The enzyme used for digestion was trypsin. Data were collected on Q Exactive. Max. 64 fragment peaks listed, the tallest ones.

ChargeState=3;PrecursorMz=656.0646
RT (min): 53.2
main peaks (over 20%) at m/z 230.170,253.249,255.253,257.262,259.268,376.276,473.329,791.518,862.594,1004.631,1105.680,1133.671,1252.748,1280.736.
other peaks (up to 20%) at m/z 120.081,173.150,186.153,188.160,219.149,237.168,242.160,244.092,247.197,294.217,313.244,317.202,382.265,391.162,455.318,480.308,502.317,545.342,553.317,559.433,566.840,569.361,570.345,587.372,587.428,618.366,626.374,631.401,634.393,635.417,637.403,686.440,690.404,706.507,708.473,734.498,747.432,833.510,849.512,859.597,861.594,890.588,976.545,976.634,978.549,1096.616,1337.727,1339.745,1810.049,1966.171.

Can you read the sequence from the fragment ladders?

The neutral mass of the precursor (m/z 656.0646, 3+) is 1965.172 Da.

Stepping through the y ions from the C-terminus, beginning from water plus a proton (19.018):
y1 376.276: +357.258 = K(+229.16)
y2 473.329: +97.053 = P
y3 587.372: +114.043 = N
y4 686.440: +99.068 = V
y5 833.510: +147.070 = F
From the end of the y ladder to the whole peptide (MH+): 1132.67 = a gap (residues unknown)

b series (read from the N-terminus; start 1.007, a proton):
b1 587.428: +586.421 = K(+229.16) with the terminal +229.16
b2 734.498: +147.070 = F
b3 791.518: +57.020 = G
b4 890.588: +99.070 = V
b5 1004.631: +114.043 = N
b6 1133.671: +129.040 = E
b7 1280.736: +147.065 = F

The matched sequence, [+229.1629]-K[+229.1629]FGVNEFVNPK[+229.1629], has a theoretical mass of 1965.166 Da.

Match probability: 0.99
Ion assignments:
120.081  F immonium
230.170  whole tag
237.168  y2++
244.092  int NE
294.217  b1++
376.276  y1+
391.162  int NEF
455.318  y2-H2O+
473.329  y2+
559.433  a1+
569.361  y3-H2O+
570.345  y3-NH3+
587.372  y3+
587.428  b1+
686.440  y4+
690.404  b8++
706.507  a2+
734.498  b2+
747.432  b9++
791.518  b3+
833.510  y5+
862.594  a4+
890.588  b4+
976.634  a5+
1004.631  b5+
1105.680  a6+
1133.671  b6+
1252.748  a7+
1280.736  b7+
1966.171  prec+